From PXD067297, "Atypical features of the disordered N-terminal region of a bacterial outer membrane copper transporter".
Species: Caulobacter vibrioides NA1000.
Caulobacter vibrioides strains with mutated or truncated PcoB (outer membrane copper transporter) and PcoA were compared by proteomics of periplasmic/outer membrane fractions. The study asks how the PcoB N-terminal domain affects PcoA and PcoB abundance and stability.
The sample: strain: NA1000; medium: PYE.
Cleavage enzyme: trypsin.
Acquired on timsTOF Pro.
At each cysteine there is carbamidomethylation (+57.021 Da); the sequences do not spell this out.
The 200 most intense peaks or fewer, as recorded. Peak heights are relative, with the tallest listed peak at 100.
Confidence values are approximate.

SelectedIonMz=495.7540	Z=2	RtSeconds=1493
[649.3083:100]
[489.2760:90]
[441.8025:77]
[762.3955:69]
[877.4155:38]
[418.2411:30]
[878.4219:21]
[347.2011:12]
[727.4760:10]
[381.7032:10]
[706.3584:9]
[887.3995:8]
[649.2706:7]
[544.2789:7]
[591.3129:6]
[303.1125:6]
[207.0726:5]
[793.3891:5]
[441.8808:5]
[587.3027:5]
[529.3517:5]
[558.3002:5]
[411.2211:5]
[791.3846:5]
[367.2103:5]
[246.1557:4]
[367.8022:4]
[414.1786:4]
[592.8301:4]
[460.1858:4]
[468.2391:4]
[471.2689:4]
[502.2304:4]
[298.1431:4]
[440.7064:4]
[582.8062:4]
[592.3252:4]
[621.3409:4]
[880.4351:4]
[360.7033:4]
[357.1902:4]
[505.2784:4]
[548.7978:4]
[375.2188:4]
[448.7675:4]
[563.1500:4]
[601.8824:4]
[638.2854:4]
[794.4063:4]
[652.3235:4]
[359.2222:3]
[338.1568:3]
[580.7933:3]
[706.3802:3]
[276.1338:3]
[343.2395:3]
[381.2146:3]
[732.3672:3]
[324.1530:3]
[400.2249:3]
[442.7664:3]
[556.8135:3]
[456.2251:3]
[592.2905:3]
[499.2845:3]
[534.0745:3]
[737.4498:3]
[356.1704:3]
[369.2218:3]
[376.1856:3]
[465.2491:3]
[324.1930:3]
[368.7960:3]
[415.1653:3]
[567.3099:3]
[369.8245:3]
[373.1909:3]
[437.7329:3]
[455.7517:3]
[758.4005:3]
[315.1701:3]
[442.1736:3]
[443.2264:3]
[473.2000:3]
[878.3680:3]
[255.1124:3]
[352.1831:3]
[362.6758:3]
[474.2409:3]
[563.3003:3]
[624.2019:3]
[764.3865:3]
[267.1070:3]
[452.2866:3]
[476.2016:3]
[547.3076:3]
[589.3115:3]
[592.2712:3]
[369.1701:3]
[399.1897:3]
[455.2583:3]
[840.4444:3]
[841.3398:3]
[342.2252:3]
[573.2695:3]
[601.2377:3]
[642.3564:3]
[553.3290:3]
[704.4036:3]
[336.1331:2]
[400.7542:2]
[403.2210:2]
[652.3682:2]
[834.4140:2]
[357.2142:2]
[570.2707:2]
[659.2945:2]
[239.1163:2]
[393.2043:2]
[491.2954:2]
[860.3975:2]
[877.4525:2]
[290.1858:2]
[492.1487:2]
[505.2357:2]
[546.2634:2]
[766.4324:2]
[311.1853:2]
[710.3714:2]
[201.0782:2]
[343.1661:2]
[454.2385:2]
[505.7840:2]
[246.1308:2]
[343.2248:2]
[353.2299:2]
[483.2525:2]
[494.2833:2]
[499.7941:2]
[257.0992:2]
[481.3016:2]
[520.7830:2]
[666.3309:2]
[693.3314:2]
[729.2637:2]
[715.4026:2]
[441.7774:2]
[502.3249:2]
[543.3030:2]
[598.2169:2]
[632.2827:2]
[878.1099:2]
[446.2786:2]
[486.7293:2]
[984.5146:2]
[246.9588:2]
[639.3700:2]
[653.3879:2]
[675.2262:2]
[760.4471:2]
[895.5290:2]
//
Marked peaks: 246.1557 is y(2), 347.2011 is y(3), 418.2411 is y(4), 489.2760 is y(5), 649.3083 is y(6), 762.3955 is y(7), 381.7032 is y(7)^2, 877.4155 is y(8), 502.2304 is b(4), 573.2695 is b(5), 400.2249 is y(4)-18, 471.2689 is y(5)-18, 632.2827 is y(6)-17, 373.1909 is y(7)-17^2, 860.3975 is y(8)-17, 324.1930 is b(3)-18, 474.2409 is a(4), 303.1125 is internal CAA, 460.1858 is internal DLCA
Candidate sequences:
1. LDLCAATAR (confidence 99%)
PTMs: only the fixed ones
Monoisotopic mass: 989.4964 Da
Precursor mass error: -3.0 ppm
Backbone bonds with an ion: 7 of 8
Protein match: AraC-family transcriptional regulator (CCNA_02611, A0A0H3CCK2)
Protein positions: 206-214
Protein's organism: Caulobacter vibrioides
Neutral mass: 989.493 Da